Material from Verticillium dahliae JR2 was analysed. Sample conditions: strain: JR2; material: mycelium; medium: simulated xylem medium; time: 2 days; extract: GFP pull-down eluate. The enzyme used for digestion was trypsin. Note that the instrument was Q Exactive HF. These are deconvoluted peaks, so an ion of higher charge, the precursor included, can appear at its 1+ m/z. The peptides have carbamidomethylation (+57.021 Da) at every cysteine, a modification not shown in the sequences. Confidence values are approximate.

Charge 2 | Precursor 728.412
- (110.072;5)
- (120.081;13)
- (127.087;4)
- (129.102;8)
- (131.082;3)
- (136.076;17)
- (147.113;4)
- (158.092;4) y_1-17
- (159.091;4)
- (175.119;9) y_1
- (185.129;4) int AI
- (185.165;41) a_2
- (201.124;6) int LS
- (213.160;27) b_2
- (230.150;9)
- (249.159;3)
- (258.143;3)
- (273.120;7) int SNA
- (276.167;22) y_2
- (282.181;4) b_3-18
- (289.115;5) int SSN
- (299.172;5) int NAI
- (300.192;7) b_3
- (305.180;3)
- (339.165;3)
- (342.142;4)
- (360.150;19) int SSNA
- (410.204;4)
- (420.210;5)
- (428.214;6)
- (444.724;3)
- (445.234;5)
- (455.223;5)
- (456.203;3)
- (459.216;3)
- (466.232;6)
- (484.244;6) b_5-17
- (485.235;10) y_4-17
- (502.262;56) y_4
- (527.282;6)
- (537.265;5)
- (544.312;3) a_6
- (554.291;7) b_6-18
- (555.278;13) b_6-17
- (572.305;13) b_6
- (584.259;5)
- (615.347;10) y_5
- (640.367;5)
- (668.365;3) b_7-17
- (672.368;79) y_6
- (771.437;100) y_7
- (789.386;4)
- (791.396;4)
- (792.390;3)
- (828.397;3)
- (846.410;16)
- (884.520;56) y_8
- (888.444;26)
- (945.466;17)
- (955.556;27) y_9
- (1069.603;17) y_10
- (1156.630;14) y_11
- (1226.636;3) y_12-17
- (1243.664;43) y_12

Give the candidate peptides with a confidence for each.
VLSSNAIVGLPETR (confidence 0.99)